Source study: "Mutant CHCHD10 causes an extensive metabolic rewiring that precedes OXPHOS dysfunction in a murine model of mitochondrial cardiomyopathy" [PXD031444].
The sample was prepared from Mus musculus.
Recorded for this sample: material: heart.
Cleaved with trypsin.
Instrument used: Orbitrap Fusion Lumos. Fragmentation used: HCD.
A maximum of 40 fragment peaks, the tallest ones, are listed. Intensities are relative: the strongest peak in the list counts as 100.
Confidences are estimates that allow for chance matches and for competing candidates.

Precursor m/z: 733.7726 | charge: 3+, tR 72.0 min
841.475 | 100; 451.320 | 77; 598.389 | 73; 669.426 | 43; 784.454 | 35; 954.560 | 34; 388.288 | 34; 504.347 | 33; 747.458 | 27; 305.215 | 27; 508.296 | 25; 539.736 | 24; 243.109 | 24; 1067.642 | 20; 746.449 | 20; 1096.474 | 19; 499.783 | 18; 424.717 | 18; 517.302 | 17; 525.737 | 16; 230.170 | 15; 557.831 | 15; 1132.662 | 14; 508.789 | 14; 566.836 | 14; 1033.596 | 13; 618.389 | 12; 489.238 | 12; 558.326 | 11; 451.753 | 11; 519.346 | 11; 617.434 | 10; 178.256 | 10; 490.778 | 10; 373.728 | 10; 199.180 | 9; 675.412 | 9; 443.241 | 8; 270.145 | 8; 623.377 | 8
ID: AK(tmtpro)NQSSLVLIGDAFK(tmtpro) (0.99)
PTMs: a TMTpro tag on K2 and a TMTpro tag on K15
Elemental formula: C87[13C]14H169N21[15N]4O28
Calculated mass: 2198.2920 Da
Species: Mus musculus
Precursor neutral mass: 2198.296 Da
Peaks accounted for:
841.475 | 100 "y5"; 451.320 | 77 "y1"; 598.389 | 73 "y2"; 669.426 | 43 "y3"; 784.454 | 35 "y4"; 954.560 | 34 "y6"; 388.288 | 34 "?"; 504.347 | 33 "b2"; 747.458 | 27 "?"; 305.215 | 27 "whole tag"; 508.296 | 25 "b7-H2O++"; 539.736 | 24 "?"; 243.109 | 24 "NQ internal"; 1067.642 | 20 "y7"; 746.449 | 20 "b4"; 1096.474 | 19 "?"; 499.783 | 18 "?"; 424.717 | 18 "?"; 517.302 | 17 "b7++"; 525.737 | 16 "?"; 230.170 | 15 "?"; 557.831 | 15 "b8-H2O++"; 1132.662 | 14 "b8"; 508.789 | 14 "b7-NH3++"; 566.836 | 14 "b8++"; 1033.596 | 13 "b7"; 618.389 | 12 "b3"; 489.238 | 12 "?"; 558.326 | 11 "b8-NH3++"; 451.753 | 11 "b6-H2O++"; 519.346 | 11 "?"; 617.434 | 10 "?"; 178.256 | 10 "?"; 490.778 | 10 "?"; 373.728 | 10 "b4++"; 199.180 | 9 "?"; 675.412 | 9 "K(tmtpro)NQ internal"; 443.241 | 8 "?"; 270.145 | 8 "?"; 623.377 | 8 "b9++"